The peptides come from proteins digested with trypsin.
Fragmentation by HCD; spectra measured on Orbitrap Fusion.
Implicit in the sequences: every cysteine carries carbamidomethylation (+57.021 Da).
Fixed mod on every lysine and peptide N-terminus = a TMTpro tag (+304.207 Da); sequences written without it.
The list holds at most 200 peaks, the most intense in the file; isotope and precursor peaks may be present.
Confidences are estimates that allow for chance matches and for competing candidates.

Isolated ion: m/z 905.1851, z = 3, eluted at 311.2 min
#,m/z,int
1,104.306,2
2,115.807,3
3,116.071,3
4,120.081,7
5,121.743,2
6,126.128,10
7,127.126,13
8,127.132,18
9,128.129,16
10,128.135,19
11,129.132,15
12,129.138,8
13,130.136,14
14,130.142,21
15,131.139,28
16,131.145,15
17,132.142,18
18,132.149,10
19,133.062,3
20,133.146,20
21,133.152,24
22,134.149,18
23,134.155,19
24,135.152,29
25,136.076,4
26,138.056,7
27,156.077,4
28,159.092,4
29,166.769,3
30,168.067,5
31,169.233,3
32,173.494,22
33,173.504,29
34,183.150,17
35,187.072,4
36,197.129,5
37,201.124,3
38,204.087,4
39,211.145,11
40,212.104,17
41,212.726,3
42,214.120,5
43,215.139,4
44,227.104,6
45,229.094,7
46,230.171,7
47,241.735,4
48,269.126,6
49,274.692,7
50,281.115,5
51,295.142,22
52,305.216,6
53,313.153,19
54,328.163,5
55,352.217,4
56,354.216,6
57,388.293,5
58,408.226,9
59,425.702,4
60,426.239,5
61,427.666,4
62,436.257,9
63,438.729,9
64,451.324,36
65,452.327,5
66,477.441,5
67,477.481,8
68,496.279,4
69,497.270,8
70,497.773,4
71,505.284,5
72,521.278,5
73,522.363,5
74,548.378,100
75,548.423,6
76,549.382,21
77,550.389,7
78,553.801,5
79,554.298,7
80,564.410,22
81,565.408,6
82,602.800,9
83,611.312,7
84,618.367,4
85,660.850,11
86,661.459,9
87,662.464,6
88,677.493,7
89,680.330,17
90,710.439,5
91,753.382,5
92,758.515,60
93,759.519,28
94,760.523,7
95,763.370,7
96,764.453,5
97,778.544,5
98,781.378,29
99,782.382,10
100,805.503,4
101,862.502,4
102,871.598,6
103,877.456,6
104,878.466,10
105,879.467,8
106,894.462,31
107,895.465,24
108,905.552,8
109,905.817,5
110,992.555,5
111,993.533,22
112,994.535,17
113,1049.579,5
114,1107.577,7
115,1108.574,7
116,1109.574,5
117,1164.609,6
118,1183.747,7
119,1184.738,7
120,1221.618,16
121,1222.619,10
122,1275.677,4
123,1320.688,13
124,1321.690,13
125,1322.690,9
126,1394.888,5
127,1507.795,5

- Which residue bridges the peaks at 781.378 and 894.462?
  The interval measures 113.084 and matches leucine or isoleucine (L/I), residue mass 113.084.

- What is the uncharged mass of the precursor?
  Neutral mass = 3 × (m/z − 1.00728) = 2712.533 Da.

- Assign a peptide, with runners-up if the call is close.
  MEDTLVNNVPLPNTLPLPK
Chance of being right: 99%

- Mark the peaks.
  y2	548.378
y4	758.515
y1	451.324
b5	894.462
reporter	135.152
b4	781.378
reporter	131.139
y4 M+1	759.519
b5 M+1	895.465
reporter	133.152
b6	993.533
int PNT-H2O	295.142
y2 M+1	549.382
reporter	130.142
reporter	133.146
int PNT	313.153
reporter	128.135
reporter	134.155
reporter	134.149
reporter	132.142
reporter	127.132
b6 M+1	994.535
int PN	212.104
b3	680.330
int PL-CO	183.150
reporter	128.129
b8	1221.618
reporter	129.132
reporter	131.145
reporter	130.136
reporter	127.126
b9	1320.688
b9 M+1	1321.690
int PL	211.145
b8 M+1	1222.619
reporter	126.128
b4 M+1	782.382
reporter	132.149
b9 M+2	1322.690
b1	436.257
y3	661.459
reporter	129.138
y2(2+)	274.692
b7 M+1	1108.574
b7	1107.577
y8	1183.747
int NN	229.094
y2 M+2	550.389
y4 M+2	760.523
b4-H2O	763.370
tag ion	305.216
y3 M+1	662.464
y5	871.598
b7 M+2	1109.574
int VP	197.129
y1 M+1	452.327
int LPNT	426.239
int VNN	328.163
a4	753.382
int VN	214.120
int TL	215.139

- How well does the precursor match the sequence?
  The computed m/z is 905.1866; the error is therefore -1.7 ppm.

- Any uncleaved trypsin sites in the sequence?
  None were missed.

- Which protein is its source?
  Protein PRRC2C (Prrc2c, Q3TLH4), residues 2160 to 2178.